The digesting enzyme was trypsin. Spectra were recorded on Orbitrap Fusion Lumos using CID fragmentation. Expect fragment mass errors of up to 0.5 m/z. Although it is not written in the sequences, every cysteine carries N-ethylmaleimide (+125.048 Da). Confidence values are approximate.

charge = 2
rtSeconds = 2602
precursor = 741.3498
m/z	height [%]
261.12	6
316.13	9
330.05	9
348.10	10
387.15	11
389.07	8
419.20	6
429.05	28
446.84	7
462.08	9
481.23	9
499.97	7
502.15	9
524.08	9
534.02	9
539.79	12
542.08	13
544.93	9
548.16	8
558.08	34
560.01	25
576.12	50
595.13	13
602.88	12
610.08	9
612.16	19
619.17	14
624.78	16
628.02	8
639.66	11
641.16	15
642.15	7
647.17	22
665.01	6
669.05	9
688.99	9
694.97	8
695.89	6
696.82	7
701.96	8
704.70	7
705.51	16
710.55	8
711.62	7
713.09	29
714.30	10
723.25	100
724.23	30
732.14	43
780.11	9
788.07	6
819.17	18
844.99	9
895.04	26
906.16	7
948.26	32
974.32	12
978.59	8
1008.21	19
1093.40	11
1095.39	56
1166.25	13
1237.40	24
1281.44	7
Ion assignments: y4 = 462.08, y5 +N = 576.12, y7 +NE = 819.17, y8 +E = 948.26, y9 +F = 1095.39, y9^2+ = 548.16, y10 +A = 1166.25, y11 +A = 1237.40, y11^2+ = 619.17, b3 +MIA = 316.13, b4 +A = 387.15, b5 +F = 534.02, b8 +ENE = 906.16, precursor-H2O^2+ = 732.14
Top candidate: MIAAFENENSDIK, 0.99
Modifications: none
Precursor error: -1.2 ppm
Explained intensity: 30%
Bonds covered: 7 of 12